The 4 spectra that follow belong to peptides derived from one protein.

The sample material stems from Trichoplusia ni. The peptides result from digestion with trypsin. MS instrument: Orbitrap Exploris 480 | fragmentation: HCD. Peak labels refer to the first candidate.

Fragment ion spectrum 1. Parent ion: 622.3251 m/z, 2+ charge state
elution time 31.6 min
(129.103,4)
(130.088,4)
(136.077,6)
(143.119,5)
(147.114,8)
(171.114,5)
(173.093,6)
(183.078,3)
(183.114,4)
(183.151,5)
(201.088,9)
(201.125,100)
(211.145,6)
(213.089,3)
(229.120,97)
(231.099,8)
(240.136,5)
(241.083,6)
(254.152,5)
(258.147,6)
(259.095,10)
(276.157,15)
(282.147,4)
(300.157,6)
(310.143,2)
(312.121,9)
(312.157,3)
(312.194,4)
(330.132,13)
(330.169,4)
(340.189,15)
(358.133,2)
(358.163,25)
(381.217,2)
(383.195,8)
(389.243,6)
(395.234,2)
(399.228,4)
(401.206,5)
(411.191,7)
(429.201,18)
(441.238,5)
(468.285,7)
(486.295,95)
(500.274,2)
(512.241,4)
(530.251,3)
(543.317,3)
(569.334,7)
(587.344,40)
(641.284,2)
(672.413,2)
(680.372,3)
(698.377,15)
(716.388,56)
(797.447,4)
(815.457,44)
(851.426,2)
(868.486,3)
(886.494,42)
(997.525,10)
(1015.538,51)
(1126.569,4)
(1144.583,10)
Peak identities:
129.103	y1-H2O
130.088	y1-NH3
143.119	int(AV-CO)
147.114	y1
171.114	int(AV)
173.093	int(EA-CO)
183.078	int(EA-H2O)
183.151	int(PL-CO)
201.088	int(EA)
201.125	a2
211.145	int(PL)
213.089	int(ET-H2O)
229.120	b2
231.099	int(ET)
241.083	int(EE-H2O)
258.147	y2-H2O
259.095	int(EE)
276.157	y2
282.147	int(EAV-H2O)
300.157	int(EAV)
312.121	int(EEA-H2O)
312.194	int(TPL)
330.132	int(EEA)
330.169	a3
340.189	int(PLE)
358.163	b3
389.243	y3
399.228	y7-H2O++
401.206	a4
411.191	b4-H2O
429.201	b4
441.238	int(ETPL)
468.285	y4-H2O
486.295	y4
569.334	y5-H2O
587.344	y5
698.377	y6-H2O
716.388	y6
797.447	y7-H2O
815.457	y7
868.486	y8-H2O
886.494	y8
997.525	y9-H2O
1015.538	y9
1126.569	y10-H2O
1144.583	y10
First choice: VEEAVETPLEK
Conf.: 0.99

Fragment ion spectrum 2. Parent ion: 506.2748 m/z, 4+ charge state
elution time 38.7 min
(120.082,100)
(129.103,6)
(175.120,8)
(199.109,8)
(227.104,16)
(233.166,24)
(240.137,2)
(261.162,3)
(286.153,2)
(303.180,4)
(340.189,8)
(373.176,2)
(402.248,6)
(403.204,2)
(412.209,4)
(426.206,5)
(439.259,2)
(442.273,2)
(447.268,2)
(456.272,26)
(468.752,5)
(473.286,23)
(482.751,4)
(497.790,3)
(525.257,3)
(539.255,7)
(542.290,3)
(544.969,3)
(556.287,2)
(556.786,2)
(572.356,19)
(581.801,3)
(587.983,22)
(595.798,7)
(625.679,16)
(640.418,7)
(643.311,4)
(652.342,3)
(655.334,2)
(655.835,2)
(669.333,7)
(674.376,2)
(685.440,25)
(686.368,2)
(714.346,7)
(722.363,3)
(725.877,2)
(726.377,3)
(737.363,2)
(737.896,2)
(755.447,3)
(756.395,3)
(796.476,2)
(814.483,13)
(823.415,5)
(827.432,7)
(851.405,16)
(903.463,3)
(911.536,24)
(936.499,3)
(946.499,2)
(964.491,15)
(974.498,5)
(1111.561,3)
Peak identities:
120.082	immonium F
175.120	y1
199.109	int(PE-CO)
227.104	int(PE)
233.166	a2
261.162	b2
286.153	y2-NH3
303.180	y2
340.189	int(PEL)
402.248	y3
439.259	int(PELV)
447.268	y8-H2O++
456.272	y8++
473.286	y4
544.969	y14+++
556.287	b9++
556.786	b9++ M+1
572.356	y5
587.983	y15+++
625.679	y16+++
669.333	b11++
674.376	y12++
685.440	y6
725.877	b12++
796.476	y7-H2O
814.483	y7
903.463	b7
911.536	y8
946.499	a8
974.498	b8
1111.561	b9
First choice: FLEERVEAHPELVAVQR
Conf.: 0.99

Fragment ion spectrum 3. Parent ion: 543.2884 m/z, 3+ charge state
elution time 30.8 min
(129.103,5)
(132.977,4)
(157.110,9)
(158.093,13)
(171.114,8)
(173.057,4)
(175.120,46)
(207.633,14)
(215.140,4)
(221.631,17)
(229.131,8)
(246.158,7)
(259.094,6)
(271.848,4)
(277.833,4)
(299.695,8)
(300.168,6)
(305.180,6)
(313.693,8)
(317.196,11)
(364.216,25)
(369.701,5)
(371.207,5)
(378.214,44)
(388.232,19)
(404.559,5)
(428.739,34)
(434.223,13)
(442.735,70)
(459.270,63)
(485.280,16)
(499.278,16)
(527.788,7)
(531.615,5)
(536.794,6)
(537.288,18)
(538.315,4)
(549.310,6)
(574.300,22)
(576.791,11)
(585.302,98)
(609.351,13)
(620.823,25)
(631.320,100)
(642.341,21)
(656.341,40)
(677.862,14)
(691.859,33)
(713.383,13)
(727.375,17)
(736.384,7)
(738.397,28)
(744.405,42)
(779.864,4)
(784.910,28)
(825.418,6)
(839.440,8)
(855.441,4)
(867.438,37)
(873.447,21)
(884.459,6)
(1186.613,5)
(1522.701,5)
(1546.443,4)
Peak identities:
157.110	b2++
158.093	y1-NH3
171.114	int(LG)
173.057	int(GD)
175.120	y1
221.631	b3++
229.131	y2-NH3
246.158	y2
259.094	int(EE)
300.168	y3-NH3
305.180	b5-NH3++
313.693	b5++
317.196	y3
369.701	b6-NH3++
371.207	y4-NH3
378.214	b6++
388.232	y4
434.223	b7-NH3++
442.735	b7++
459.270	y5
499.278	b8++
527.788	b9++
537.288	p-H2O+++
538.315	b4-NH3
574.300	y6
576.791	b10-NH3++
585.302	b10++
609.351	b5-NH3
620.823	b11++
631.320	y7
656.341	b12++
691.859	b13++
727.375	b14++
736.384	y14++
738.397	b6-NH3
744.405	y8
855.441	y9-H2O
867.438	b7-NH3
873.447	y9
884.459	b7
1186.613	y12
First choice: RRELAEELGDAAAAR
Conf.: 0.99

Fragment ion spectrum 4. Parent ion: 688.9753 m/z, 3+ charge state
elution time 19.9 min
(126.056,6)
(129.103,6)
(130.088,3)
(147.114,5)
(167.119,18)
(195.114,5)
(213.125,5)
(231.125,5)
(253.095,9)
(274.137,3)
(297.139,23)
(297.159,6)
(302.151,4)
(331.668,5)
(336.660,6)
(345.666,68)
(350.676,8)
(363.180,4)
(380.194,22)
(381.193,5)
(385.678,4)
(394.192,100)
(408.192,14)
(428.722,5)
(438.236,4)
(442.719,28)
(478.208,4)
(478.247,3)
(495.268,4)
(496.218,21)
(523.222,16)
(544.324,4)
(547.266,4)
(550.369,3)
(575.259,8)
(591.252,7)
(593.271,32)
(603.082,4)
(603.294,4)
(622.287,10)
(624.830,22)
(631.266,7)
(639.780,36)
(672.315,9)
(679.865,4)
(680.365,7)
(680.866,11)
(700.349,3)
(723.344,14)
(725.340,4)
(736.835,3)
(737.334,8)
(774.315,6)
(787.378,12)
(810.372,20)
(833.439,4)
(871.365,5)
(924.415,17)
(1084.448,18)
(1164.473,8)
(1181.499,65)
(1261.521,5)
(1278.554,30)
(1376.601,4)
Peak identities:
129.103	y1-H2O
130.088	y1-NH3
147.114	y1
167.119	int(PP-CO)
195.114	int(PP)
253.095	int(HD)
297.139	b5++
336.660	b6-H2O++
345.666	b6++
363.180	b3-H2O
381.193	b3
385.678	b7-NH3++
394.192	b7++
408.192	y3
442.719	b8++
478.208	b4-H2O
478.247	int(KHDP)
496.218	b4
523.222	y4
575.259	b5-H2O
591.252	y10++
593.271	b5
622.287	y5
631.266	y11-NH3++
639.780	y11++
672.315	b6-H2O
723.344	y6
736.835	y13++
787.378	b7
810.372	y7
924.415	y8
1084.448	y9
1164.473	y10-NH3
1181.499	y10
1261.521	y11-NH3
1278.554	y11
First choice: DKHDPPPPPC(+57.02)NSTVDC(+57.02)TK
Conf.: 0.99

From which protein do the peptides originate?
Pre-mRNA-processing factor 39 isoform X1 (LOC113504863, A0A7E5WSK8).

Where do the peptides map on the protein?
VEEAVETPLEK (175-185), FLEERVEAHPELVAVQR (702-718), RRELAEELGDAAAAR (890-904), DKHDPPPPPCNSTVDCTK (924-941).

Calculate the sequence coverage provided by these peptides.
They cover 61 of 1007 residues (6%).